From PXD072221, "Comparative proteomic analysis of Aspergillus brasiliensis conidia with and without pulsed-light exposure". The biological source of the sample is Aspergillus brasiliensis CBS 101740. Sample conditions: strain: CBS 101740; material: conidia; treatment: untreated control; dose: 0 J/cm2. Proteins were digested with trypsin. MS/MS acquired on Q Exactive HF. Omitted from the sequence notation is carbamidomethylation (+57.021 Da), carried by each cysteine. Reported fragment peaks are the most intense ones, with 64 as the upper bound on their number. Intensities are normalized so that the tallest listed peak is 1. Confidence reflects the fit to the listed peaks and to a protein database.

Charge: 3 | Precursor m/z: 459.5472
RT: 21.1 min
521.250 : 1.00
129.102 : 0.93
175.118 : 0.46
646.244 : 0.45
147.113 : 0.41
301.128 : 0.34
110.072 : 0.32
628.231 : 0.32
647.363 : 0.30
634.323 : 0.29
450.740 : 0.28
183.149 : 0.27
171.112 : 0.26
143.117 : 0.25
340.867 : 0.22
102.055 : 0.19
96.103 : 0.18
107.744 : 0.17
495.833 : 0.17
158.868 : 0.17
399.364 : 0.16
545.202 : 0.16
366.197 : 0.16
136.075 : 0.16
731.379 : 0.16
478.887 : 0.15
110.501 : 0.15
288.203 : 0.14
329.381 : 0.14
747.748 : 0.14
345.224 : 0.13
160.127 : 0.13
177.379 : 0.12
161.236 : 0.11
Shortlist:
1. HYEDTPICSVR: 0.99
Calculated mass: 1375.6190 Da | Precursor error: +0.5 ppm | From protein: ATP-dependent 6-phosphofructokinase (ASPBRDRAFT_58280, A0A1L9U9F6) | Position in protein: 448-458 | Observed mass: 1375.620 Da
Fragment annotation: immonium E (102.055), immonium H (110.072), immonium Y (136.075), y1+ (175.118), b2+ (301.128), y6++ (366.197), y4+ (521.250), b4+ (545.202), b5-H2O+ (628.231), y5+ (634.323), b5+ (646.244), y6+ (731.379)